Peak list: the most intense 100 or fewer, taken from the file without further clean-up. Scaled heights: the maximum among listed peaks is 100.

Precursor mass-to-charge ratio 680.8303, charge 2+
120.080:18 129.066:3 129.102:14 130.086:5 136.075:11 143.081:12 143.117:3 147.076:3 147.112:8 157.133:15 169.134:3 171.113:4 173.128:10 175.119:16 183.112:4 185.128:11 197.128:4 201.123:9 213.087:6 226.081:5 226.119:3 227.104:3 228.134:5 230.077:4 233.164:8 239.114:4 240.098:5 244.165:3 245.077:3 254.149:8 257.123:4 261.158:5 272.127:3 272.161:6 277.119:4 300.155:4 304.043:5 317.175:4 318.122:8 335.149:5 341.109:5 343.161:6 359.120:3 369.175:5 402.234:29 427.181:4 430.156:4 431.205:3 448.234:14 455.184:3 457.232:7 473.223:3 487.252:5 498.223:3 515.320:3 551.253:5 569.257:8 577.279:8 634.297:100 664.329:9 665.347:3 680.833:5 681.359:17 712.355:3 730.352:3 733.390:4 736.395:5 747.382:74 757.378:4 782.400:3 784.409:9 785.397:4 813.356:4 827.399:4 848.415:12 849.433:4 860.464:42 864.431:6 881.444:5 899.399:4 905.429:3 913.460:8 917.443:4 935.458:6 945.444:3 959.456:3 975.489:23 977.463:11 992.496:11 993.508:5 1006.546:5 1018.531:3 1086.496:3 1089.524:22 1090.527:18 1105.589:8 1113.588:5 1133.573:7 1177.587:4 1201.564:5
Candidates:
* AAENDLIGEIC[+57.0215]R - 99%
Modifications: carbamidomethylation on C11 | Molecular formula: C55H93N17O21S | Calculated mass: 1359.6453 Da | Cleavages seen: 10 of 11 | Precursor neutral mass: 1359.646 Da | Termini: one end was not made by the enzyme
Fragment matches: {"143.081": "b2", "143.117": "int(IG-28)", "171.113": "int(IG)", "175.119": "y1", "230.077": "int(ND)", "272.127": "b3", "300.155": "int(IGE)", "318.122": "y2-17", "335.149": "y2", "341.109": "int(END-18)", "343.161": "int(NDL)", "359.120": "int(END)", "430.156": "int(AEND)", "431.205": "y3-17", "448.234": "y3", "577.279": "y4", "634.297": "y5", "680.833": "precursor(2+)", "730.352": "y6-17", "747.382": "y6", "860.464": "y7", "975.489": "y8", "1089.524": "y9", "1090.527": "y9+i", "1201.564": "y10-17"}

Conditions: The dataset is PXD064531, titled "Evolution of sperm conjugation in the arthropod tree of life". Conditions of this sample: organism: Cuerna striata; material: spermatostyles (pooled from several males); extract: SDS-PAGE gel slice, in-gel tryptic digest; fraction: gel slice 4. Cleavage enzyme: trypsin. MS instrument: Orbitrap Fusion Lumos.